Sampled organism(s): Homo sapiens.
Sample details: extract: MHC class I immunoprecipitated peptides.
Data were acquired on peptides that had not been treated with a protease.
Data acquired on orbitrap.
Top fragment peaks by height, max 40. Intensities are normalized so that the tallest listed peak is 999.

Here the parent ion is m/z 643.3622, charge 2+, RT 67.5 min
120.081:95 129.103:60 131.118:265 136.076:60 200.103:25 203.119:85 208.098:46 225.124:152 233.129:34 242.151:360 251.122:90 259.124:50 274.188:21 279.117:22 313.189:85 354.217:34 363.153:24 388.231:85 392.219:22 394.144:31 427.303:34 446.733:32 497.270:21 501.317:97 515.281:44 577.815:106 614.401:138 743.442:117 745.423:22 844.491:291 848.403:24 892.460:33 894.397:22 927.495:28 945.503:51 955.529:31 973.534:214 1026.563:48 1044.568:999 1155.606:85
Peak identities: internal-QA at 200.103, b2-NH3 at 225.124, b2 at 242.151, y2 at 274.188, b3 at 313.189, y3 at 388.231, y4 at 501.317, y10-H2O^2 at 577.815, y5 at 614.401, y6 at 743.442, y7 at 844.491, y8-H2O at 955.529, y8 at 973.534, y9-H2O at 1026.563, y9 at 1044.568, y10-NH3 at 1155.606
Candidate: LQAETELINRV
Assignment confidence: firm, 99%
Modified residues: none
Elemental formula: C55H96N16O19
Explained intensity: 70%
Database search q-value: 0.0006
From protein: Guanine nucleotide exchange factor VAV3 (VAV3, Q9UKW4)
Position in protein: 680-690
Taxon: Homo sapiens
Precursor neutral mass: 1284.710 Da
Residues the ladder does not order: L1-Q2, R10-V11